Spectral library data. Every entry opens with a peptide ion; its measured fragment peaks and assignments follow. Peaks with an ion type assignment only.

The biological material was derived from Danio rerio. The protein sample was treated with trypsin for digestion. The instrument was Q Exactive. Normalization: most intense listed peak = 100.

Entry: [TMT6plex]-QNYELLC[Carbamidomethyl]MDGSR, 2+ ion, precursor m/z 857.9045
112.087 / 4 <immonium R-17>, 133.043 / 8 <immonium C(cam)>, 136.076 / 4 <immonium Y>, 158.093 / 17 <y1-17>, 175.119 / 36 <y1>
230.170 / 78 <whole tag>, 245.124 / 5 <y2-17>, 262.152 / 4 <y2>, 301.161 / 9 <y3-18>, 302.146 / 3 <y3-17>
319.172 / 100 <y3>, 330.234 / 20 <a1>, 358.229 / 26 <b1>, 407.105 / 4 <C[Carbamidomethyl]MD internal>, 407.156 / 4 <NYE internal>
434.199 / 4 <y4>, 444.276 / 3 <a2>, 472.272 / 19 <b2>, 520.242 / 4 <NYEL internal>, 565.239 / 3 <y5>
607.342 / 9 <a3>, 635.334 / 16 <b3>, 736.383 / 10 <a4>, 764.378 / 47 <b4>, 838.357 / 3 <y7>
849.469 / 4 <a5>, 877.462 / 34 <b5>, 951.441 / 10 <y8>, 990.547 / 11 <b6>, 1080.479 / 4 <y9>
1150.578 / 5 <b7>, 1243.547 / 11 <y10>, 1357.584 / 8 <y11>
How sure: 0.99

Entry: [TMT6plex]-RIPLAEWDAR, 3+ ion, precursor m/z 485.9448
102.055 / 6 <immonium E>, 112.087 / 13 <immonium R-17>, 158.092 / 17 <y1-17>, 159.092 / 40 <immonium W>, 173.092 / 3 <AE-28 internal>
175.119 / 41 <y1>, 183.150 / 6 <IP-28 internal>, 193.639 / 10 <b1^2>, 201.087 / 3 <AE internal>, 211.144 / 4 <IP internal>
229.130 / 11 <y2-17>, 230.170 / 33 <whole tag>, 246.156 / 100 <y2>, 282.181 / 3 <PLA internal>, 298.708 / 3 <b3^2>
302.115 / 3 <WD internal>, 344.157 / 3 <y3-17>, 355.249 / 4 <b4^2>, 361.184 / 8 <y3>, 386.272 / 8 <b1>
390.767 / 6 <b5^2>, 411.224 / 4 <PLAE internal>, 455.290 / 16 <b6^2>, 471.362 / 3 <a2>, 482.329 / 54 <b2-17>
530.236 / 3 <y4-17>, 547.263 / 10 <y4>, 579.382 / 3 <b3-17>, 605.843 / 9 <b8^2>, 658.297 / 2 <y5-18>
676.304 / 7 <y5>, 681.496 / 4 <a4>, 692.465 / 8 <b4-17>, 709.494 / 3 <b4>, 747.342 / 17 <y6>
752.535 / 4 <a5>, 763.503 / 6 <b5-17>, 780.529 / 3 <b5>, 860.430 / 3 <y7>, 881.576 / 7 <a6>
892.544 / 3 <b6-17>, 909.572 / 7 <b6>, 957.476 / 6 <y8>
How sure: 0.99